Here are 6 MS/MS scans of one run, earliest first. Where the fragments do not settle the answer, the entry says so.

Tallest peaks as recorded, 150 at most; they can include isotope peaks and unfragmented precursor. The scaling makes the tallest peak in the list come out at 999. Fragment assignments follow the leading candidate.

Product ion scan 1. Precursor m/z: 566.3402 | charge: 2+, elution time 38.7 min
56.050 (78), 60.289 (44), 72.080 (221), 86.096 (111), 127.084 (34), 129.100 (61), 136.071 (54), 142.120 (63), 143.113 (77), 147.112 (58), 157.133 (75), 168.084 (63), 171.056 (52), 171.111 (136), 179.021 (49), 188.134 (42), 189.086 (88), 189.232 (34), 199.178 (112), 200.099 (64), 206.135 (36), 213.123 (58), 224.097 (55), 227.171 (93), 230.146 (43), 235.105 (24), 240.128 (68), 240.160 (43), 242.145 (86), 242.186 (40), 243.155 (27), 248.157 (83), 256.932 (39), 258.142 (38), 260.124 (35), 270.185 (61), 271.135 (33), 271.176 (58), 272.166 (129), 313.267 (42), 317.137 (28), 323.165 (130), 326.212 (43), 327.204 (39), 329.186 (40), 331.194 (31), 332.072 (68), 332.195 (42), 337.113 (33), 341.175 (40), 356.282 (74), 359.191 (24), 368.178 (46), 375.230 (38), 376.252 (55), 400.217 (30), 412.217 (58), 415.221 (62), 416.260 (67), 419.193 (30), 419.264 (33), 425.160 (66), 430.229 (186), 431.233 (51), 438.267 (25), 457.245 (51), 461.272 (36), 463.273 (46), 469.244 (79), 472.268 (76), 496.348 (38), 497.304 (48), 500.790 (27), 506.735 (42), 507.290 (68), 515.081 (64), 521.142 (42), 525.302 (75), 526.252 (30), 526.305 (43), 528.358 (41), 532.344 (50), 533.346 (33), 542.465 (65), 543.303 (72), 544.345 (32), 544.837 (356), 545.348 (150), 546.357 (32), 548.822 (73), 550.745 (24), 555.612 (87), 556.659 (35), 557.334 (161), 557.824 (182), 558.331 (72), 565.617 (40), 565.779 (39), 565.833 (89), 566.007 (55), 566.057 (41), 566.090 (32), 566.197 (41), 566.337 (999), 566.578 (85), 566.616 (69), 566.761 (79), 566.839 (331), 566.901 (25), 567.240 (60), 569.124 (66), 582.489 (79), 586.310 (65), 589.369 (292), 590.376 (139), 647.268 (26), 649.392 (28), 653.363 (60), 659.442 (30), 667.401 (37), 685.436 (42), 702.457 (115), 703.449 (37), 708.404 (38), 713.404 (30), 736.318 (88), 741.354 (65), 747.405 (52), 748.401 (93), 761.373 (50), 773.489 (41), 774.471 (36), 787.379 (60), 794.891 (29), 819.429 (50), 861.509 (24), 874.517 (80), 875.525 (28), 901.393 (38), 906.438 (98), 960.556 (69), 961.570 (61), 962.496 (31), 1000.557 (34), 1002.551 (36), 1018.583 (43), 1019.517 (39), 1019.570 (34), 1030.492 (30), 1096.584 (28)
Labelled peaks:
86.096,imm. L/I
129.100,y1-H2O
147.112,y1
171.111,b2
230.146,a3
240.128,b3-H2O
248.157,y2
258.142,b3
260.124,internal-STA
331.194,a4
341.175,b4-H2O
359.191,b4
412.217,b5-H2O
419.264,y3
430.229,b5
431.233,b5 M+1
500.790,y10-H2O^2
525.302,b6-H2O
526.305,b6-H2O M+1
532.344,y4
533.346,y4 M+1
543.303,b6
557.334,prec-H2O^2
557.824,prec-NH3^2
558.331,prec-NH3^2 M+1
566.337,prec^2
589.369,y5
590.376,y5 M+1
685.436,y6-NH3
702.457,y6
713.404,b8
773.489,y7
874.517,y8
875.525,y8 M+1
1000.557,y10-H2O
1018.583,y10
Peptide matches:
- LGSTAIGLK[+43.0058]TK, 85%
Intensity explained: 34% | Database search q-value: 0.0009 | Protein: Proteasome subunit alpha type (L484_024735, W9RD00) | Residues: 43-53 | Precursor neutral mass: 1130.666 Da

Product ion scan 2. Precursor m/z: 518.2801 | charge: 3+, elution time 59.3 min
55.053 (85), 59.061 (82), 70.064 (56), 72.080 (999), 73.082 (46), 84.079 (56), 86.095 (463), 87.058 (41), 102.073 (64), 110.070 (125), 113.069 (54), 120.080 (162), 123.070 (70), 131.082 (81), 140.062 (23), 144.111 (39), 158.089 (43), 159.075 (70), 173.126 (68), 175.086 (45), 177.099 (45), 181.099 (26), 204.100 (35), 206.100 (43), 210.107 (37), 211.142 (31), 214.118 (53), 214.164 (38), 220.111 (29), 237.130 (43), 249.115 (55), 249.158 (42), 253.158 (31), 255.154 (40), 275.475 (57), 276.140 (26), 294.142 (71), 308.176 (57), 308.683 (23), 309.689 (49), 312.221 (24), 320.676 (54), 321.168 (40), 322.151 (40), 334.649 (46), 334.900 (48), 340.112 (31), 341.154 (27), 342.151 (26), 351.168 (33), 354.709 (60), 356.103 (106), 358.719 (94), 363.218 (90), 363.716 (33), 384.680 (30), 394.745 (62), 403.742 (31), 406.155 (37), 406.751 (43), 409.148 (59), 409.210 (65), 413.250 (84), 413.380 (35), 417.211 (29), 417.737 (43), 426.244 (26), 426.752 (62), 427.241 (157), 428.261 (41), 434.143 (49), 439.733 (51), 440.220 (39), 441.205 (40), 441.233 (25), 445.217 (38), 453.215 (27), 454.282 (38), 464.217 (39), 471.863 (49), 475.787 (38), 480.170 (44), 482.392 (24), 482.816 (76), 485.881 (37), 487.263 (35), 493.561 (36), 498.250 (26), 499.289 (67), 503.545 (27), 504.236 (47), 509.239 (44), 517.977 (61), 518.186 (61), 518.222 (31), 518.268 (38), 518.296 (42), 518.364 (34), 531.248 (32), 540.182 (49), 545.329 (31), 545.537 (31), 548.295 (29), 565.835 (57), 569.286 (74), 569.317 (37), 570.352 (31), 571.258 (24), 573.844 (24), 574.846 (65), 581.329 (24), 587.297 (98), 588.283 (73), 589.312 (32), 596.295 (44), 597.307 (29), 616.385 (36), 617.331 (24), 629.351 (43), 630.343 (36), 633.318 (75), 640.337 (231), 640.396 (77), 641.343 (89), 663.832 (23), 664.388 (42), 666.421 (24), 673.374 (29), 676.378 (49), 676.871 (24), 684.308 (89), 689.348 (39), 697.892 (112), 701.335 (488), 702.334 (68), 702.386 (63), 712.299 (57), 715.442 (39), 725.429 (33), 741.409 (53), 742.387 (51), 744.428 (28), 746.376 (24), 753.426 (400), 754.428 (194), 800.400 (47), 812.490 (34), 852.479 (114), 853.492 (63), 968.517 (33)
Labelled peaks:
70.064,imm. P
72.080,imm. V
86.095,imm. L/I
110.070,imm. H
120.080,imm. F
131.082,a2
159.075,b2
204.100,y2
214.118,internal-VN
320.676,b6^2
341.154,y3
351.168,y6^2
417.737,b8-H2O^2
426.752,b8^2
428.261,b4
440.220,y4
498.250,internal-NFVH
548.295,b10-H2O^2
587.297,y5
640.337,b6
641.343,b6 M+1
684.308,y6-NH3
697.892,y12^2
701.335,y6
702.334,y6 M+1
702.386,b13-NH3^2
725.429,a7
741.409,y13^2
753.426,b7
754.428,b7 M+1
800.400,y7
852.479,b8
Peptide matches:
- ASIRPDIVNFVHAN, 99%
Intensity explained: 46% | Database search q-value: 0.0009 | Protein: 60S ribosomal protein L4 (L484_003849, W9S2S7) | Residues: 36-49 | Precursor neutral mass: 1551.818 Da

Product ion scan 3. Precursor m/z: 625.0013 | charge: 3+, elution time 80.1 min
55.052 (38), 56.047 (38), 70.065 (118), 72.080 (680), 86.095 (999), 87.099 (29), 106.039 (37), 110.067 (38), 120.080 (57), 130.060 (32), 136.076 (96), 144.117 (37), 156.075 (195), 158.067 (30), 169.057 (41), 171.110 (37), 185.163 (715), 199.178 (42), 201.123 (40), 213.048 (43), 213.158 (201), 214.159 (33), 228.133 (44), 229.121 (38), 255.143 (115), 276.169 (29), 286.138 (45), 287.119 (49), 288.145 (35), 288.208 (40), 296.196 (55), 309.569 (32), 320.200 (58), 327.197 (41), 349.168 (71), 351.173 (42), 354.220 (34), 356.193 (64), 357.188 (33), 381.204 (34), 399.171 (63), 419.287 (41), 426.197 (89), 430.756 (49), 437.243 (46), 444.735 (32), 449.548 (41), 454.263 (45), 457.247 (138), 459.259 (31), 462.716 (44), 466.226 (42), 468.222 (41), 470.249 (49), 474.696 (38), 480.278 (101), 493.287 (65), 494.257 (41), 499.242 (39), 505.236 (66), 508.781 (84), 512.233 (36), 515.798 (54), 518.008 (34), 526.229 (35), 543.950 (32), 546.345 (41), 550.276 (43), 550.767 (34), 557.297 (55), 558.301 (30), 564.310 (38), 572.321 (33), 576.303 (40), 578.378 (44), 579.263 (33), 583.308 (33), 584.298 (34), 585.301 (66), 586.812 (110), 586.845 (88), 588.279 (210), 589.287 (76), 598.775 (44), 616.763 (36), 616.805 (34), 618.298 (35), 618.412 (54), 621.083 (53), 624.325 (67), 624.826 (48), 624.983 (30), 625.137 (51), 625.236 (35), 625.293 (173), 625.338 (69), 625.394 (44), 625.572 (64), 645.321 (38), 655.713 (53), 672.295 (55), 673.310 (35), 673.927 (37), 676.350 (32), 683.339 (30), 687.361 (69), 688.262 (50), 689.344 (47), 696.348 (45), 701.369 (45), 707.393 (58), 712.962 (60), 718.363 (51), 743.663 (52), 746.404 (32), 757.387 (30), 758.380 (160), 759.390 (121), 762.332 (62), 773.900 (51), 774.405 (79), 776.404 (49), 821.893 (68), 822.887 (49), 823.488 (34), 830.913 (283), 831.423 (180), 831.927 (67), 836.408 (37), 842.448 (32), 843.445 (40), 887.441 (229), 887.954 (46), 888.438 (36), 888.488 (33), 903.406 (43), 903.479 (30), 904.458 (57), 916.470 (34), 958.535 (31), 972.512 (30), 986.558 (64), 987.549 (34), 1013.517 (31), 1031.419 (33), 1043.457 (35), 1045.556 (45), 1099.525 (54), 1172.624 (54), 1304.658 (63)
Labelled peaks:
72.080,imm. V
86.095,imm. L/I
87.099,imm. L/I M+1
120.080,imm. F
156.075,y1
171.110,internal-GI
185.163,a2
201.123,internal-TV
213.158,b2
214.159,b2 M+1
228.133,internal-IN
229.121,y4^2
255.143,y2
276.169,internal-KF
286.138,internal-VEG
327.197,b3
356.193,y3
505.236,internal-NDKF
586.812,b11^2
588.279,y5
589.287,y5 M+1
683.339,y6-H2O
701.369,y6
757.387,b7-NH3
758.380,y7
759.390,y7 M+1
773.900,y14^2
774.405,b7
821.893,y15-H2O^2
830.913,y15^2
887.441,y16^2
986.558,b9
1172.624,b11
Peptide matches:
- VINDKFGIVEGLMTTVH, 99%
Intensity explained: 47% | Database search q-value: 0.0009 | Precursor neutral mass: 1871.982 Da

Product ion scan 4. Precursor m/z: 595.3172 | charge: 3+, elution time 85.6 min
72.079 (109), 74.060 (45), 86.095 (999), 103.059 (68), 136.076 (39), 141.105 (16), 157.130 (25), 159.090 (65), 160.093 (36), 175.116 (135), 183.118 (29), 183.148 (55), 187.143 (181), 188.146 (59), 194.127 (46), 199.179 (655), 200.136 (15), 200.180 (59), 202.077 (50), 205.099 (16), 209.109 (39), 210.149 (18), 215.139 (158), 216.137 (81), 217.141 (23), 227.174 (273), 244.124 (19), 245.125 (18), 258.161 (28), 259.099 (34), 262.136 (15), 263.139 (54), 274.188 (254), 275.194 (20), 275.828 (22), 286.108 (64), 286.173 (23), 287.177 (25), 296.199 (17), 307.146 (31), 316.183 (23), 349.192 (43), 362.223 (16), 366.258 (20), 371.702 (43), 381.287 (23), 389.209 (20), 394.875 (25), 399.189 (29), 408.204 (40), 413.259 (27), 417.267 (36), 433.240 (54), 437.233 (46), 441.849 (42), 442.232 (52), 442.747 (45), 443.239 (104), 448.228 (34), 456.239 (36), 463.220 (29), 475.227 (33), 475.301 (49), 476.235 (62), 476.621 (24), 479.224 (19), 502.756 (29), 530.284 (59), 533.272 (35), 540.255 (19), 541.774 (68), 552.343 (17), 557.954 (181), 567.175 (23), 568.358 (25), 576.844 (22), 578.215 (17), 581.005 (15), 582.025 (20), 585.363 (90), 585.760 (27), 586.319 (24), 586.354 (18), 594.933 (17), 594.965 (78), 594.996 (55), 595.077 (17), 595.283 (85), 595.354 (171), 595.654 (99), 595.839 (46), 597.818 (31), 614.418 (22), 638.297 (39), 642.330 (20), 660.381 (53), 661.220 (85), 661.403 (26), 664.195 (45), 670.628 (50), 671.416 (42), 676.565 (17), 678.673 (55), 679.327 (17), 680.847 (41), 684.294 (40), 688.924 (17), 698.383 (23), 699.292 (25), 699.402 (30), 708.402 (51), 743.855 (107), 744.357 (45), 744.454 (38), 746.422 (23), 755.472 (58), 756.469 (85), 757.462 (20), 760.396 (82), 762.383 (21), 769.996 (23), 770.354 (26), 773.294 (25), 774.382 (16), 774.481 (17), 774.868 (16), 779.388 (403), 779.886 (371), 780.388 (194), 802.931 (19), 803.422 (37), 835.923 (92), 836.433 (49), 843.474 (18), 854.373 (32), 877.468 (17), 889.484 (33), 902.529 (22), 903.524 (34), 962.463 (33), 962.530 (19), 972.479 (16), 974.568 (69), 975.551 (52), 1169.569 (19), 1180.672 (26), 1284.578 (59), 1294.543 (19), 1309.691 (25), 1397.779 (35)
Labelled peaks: no assignments
Peptide matches: unknown
Precursor neutral mass: 1782.930 Da

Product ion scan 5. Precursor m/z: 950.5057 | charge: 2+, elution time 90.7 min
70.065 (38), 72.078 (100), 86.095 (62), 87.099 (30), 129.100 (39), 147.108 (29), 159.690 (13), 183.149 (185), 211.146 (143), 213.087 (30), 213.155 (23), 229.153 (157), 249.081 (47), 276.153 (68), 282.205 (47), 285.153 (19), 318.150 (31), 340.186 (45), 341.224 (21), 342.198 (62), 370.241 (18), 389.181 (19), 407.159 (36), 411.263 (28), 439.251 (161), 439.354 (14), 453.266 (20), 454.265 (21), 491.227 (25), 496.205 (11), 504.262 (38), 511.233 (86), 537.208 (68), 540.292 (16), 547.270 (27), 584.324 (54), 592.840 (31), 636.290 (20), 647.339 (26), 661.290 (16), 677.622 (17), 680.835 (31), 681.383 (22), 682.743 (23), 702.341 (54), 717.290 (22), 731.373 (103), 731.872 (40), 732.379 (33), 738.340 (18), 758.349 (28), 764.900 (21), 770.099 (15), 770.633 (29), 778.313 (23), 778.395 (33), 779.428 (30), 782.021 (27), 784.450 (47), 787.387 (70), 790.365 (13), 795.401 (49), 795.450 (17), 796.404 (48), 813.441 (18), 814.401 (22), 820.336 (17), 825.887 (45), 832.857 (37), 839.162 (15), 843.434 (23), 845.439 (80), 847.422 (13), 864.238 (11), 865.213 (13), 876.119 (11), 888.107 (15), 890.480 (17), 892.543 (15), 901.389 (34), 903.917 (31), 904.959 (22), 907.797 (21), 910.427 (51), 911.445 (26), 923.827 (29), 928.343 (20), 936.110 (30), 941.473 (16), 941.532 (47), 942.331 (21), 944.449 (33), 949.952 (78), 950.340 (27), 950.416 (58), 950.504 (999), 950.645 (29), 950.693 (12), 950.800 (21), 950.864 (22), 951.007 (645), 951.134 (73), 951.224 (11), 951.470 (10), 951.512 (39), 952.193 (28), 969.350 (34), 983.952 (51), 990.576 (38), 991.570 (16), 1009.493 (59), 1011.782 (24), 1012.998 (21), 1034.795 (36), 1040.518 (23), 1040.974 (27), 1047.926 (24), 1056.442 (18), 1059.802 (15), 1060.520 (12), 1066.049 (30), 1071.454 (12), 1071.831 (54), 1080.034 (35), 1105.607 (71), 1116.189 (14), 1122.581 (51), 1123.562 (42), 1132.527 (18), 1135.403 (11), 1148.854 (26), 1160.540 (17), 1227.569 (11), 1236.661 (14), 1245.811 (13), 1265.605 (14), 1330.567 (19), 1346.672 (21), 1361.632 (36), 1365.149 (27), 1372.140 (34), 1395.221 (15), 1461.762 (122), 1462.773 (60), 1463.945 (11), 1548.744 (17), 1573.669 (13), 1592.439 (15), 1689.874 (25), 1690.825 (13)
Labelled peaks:
70.065,imm. P
72.078,imm. V
86.095,imm. L/I
183.149,a2
211.146,b2
276.153,y2
340.186,internal-PEI
439.251,b4
504.262,y4
647.339,b6-H2O
731.373,y13^2
731.872,y13^2 M+1
732.379,y13^2 M+2
787.387,y14-NH3^2
795.401,y7
796.404,y7 M+1
845.439,y15^2
910.427,y8
950.504,prec^2
990.576,b9
1009.493,y9
1105.607,b10
1122.581,y10
1346.672,y12-H2O
1461.762,y13
1462.773,y13 M+1
1689.874,y15
Peptide matches:
- PIVEPEILVDGPHDIEK, 99%
Intensity explained: 41% | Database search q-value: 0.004 | Protein: Fructose-bisphosphate aldolase (L484_013807, W9R450) | Residues: 180-196 | Precursor neutral mass: 1898.997 Da

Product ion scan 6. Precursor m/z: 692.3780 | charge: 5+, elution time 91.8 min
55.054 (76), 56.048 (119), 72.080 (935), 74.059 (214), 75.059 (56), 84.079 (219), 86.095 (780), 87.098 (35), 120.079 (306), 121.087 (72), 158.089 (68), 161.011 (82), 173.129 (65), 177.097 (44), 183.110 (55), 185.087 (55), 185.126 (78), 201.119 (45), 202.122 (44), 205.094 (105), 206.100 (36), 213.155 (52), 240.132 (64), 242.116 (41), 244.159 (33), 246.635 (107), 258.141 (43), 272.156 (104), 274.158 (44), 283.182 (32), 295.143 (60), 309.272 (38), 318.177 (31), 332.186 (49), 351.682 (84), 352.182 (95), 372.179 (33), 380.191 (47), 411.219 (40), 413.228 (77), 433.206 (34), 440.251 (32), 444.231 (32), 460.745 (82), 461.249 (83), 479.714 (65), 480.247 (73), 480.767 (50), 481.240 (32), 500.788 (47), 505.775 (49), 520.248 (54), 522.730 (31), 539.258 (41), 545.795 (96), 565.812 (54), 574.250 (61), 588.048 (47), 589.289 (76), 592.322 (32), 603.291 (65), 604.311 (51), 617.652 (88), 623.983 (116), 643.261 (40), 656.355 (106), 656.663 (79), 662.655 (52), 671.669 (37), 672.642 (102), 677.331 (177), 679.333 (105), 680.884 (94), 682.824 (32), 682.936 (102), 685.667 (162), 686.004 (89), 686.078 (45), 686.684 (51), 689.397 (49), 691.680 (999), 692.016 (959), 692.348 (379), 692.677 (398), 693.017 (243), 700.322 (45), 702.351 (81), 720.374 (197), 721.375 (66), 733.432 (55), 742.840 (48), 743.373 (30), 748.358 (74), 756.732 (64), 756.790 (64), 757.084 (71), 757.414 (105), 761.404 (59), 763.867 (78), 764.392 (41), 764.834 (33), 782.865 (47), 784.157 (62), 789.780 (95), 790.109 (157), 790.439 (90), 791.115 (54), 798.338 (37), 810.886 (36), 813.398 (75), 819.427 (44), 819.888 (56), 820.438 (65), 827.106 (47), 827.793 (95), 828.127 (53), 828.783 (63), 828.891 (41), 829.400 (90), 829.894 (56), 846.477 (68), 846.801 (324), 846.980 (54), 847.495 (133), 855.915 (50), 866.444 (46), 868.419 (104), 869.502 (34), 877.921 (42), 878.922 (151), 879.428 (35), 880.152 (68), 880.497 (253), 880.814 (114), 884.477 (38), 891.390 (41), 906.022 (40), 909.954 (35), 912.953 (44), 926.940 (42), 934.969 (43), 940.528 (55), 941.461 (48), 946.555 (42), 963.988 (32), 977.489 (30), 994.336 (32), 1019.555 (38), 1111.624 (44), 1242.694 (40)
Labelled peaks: no assignments
Peptide matches: no peptide assigned
Precursor neutral mass: 3456.854 Da

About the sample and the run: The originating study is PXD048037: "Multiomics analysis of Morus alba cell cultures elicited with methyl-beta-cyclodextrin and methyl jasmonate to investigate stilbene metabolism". Species sampled: Morus alba. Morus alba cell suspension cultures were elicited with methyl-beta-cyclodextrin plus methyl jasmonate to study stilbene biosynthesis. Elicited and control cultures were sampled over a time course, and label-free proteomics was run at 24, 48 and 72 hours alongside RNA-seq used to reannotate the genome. Lyophilized cells washed, phenol protein extraction, methanol/ammonium acetate precipitation, trypsin digestion, C18 cleanup; Agilent 1290 UHPLC with AdvanceBio Peptide mapping column, 3-40% ACN gradient, 6550 iFunnel Q-TOF, Auto MS/MS top 20, label-free. Conditions of this sample: material: suspension culture cells; extract: total protein, phenol extraction, tryptic digest. The proteins underwent trypsin digestion. Tandem mass spectra were obtained on 6550 iFunnel Q-TOF LC/MS by means of CID fragmentation.